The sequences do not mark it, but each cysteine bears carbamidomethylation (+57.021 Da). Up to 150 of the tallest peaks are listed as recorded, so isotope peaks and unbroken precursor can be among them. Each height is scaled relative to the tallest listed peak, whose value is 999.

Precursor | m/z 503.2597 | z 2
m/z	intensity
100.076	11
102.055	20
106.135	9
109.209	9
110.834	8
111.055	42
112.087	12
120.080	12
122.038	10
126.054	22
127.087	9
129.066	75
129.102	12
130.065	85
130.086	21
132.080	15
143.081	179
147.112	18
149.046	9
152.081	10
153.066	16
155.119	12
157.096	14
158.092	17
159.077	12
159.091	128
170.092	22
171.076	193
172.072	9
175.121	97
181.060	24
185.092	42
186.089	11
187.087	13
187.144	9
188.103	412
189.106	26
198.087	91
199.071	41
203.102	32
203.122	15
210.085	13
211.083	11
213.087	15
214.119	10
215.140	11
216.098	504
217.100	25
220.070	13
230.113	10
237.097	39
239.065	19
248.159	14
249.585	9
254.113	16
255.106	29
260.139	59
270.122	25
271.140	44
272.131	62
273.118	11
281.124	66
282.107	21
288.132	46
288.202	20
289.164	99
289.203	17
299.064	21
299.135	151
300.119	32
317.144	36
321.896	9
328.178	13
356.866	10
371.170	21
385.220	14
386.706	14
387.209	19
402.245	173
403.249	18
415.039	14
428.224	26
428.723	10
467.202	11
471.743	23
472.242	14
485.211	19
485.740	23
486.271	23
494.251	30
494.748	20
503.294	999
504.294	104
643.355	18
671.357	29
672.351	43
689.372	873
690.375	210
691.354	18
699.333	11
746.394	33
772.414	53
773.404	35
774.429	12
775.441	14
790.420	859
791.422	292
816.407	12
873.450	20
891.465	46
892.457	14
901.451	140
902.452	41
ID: NTTWTINR (confident)
Chemical formula: C43H68N14O14; Error: +0.9 ppm; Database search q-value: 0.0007; Neutral mass: 1004.505 Da
Fragment assignments: y1 at 175.121, y2 at 289.164, y3 at 402.245, y5 at 689.372, y6 at 790.420, y7 at 891.465, b2 at 216.098, b3 at 317.144, y1-NH3 at 158.092, y3-NH3 at 385.220, y4-NH3 at 486.271, y5-H2O at 671.357, y5-NH3 at 672.351, y6-H2O at 772.414, y6-H2O(2+) at 386.706, y7-H2O at 873.450, b2-H2O at 198.087, b2-NH3 at 199.071, b3-H2O at 299.135, b3-NH3 at 300.119, b4-H2O at 485.211, a2 at 188.103, p-H2O(2+) at 494.251, internal TT-H2O at 185.092, internal TI-CO at 187.144, internal TT at 203.102, internal TI at 215.140, internal TW-CO at 260.139, internal TW-H2O at 270.122, internal TW at 288.132, R-NH3 immonium at 112.087, W immonium at 159.091, a2 iso1 at 189.106, b2 iso1 at 217.100, y3 iso1 at 403.249, y5 iso1 at 690.375, y6 iso1 at 791.422

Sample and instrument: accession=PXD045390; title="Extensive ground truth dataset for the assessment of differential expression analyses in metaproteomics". Digest: trypsin. Instrument: Orbitrap Exploris 480, HCD.